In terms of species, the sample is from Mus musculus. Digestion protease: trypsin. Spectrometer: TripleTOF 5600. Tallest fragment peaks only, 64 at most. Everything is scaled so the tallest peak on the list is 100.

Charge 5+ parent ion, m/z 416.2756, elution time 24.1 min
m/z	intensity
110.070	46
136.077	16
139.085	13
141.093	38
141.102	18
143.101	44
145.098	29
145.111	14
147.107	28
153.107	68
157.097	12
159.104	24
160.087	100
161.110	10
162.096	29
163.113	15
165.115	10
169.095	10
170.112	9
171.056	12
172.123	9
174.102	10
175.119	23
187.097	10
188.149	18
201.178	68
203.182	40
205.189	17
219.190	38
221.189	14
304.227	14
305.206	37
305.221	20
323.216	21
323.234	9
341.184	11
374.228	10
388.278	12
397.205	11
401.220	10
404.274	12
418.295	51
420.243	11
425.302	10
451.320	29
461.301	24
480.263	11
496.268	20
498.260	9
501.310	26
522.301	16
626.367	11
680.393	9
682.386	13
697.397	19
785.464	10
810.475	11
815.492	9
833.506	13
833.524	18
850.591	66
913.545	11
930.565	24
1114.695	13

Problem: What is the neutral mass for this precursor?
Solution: 2076.342 Da = 5 × (m/z − 1.00728).

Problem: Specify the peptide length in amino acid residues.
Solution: Its length is 10 residues.

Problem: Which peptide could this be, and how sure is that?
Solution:
1. [+304.2054]-IK[+304.2054]IIAPPERK[+304.2054] (confidence 99%)

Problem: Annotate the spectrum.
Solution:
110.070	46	unknown
136.077	16	unknown
139.085	13	unknown
141.093	38	unknown
141.102	18	unknown
143.101	44	unknown
145.098	29	unknown
145.111	14	unknown
147.107	28	unknown
153.107	68	unknown
157.097	12	unknown
159.104	24	unknown
160.087	100	unknown
161.110	10	unknown
162.096	29	unknown
163.113	15	unknown
165.115	10	unknown
169.095	10	unknown
170.112	9	unknown
171.056	12	unknown
172.123	9	unknown
174.102	10	unknown
175.119	23	unknown
187.097	10	unknown
188.149	18	unknown
201.178	68	unknown
203.182	40	unknown
205.189	17	unknown
219.190	38	unknown
221.189	14	unknown
304.227	14	unknown
305.206	37	unknown
305.221	20	unknown
323.216	21	unknown
323.234	9	unknown
341.184	11	unknown
374.228	10	unknown
388.278	12	unknown
397.205	11	unknown
401.220	10	unknown
404.274	12	unknown
418.295	51	b1
420.243	11	unknown
425.302	10	unknown
451.320	29	y1
461.301	24	unknown
480.263	11	unknown
496.268	20	unknown
498.260	9	unknown
501.310	26	y6++
522.301	16	unknown
626.367	11	unknown
680.393	9	unknown
682.386	13	unknown
697.397	19	unknown
785.464	10	unknown
810.475	11	unknown
815.492	9	y4-H2O
833.506	13	y4
833.524	18	unknown
850.591	66	b2
913.545	11	y5-NH3
930.565	24	y5
1114.695	13	y7